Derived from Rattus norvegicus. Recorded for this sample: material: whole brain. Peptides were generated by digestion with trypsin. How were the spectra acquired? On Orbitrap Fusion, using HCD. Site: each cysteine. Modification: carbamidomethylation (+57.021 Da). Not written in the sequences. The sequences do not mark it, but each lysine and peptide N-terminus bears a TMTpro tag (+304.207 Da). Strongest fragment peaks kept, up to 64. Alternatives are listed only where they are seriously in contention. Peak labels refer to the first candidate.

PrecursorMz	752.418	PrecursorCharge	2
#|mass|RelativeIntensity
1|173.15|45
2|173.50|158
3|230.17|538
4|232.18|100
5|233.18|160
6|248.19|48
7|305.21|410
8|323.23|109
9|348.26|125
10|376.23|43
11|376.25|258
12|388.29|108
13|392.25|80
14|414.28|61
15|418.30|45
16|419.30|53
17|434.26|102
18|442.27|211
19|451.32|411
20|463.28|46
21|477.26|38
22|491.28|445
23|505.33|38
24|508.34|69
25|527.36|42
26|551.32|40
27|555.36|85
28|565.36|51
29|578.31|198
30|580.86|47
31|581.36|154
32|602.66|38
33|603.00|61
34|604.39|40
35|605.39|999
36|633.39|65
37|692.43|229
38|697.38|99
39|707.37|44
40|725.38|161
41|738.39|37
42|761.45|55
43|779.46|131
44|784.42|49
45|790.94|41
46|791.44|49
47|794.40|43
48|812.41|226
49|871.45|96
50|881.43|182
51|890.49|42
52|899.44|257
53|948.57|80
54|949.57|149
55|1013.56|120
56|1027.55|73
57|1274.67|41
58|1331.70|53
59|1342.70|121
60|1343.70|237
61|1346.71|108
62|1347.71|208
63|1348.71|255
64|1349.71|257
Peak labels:
451.32: y1+
508.34: y2+
605.39: y3+
692.43: y4+
779.46: y5+
1013.56: y7+
376.25: b1+
491.28: b2+
578.31: b3+
725.38: b4+
812.41: b5+
899.44: b6+
761.45: y5-H2O+
707.37: b4-H2O+
794.40: b5-H2O+
881.43: b6-H2O+
348.26: a1+
463.28: a2+
697.38: a4+
784.42: a5+
871.45: a6+
305.21: intact tag
Candidate: ADSFSSPGK (secure, 99%)
PTMs: only the fixed ones; Share of listed intensity explained: 52%; Bond coverage: 8 of 8; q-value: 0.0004; From protein: Bridge-like lipid transfer protein family member 3A (Bltp3a, A0A8I5ZTR4); Residues: 428-436; Organism: Rattus norvegicus; Measured neutral mass: 1502.821 Da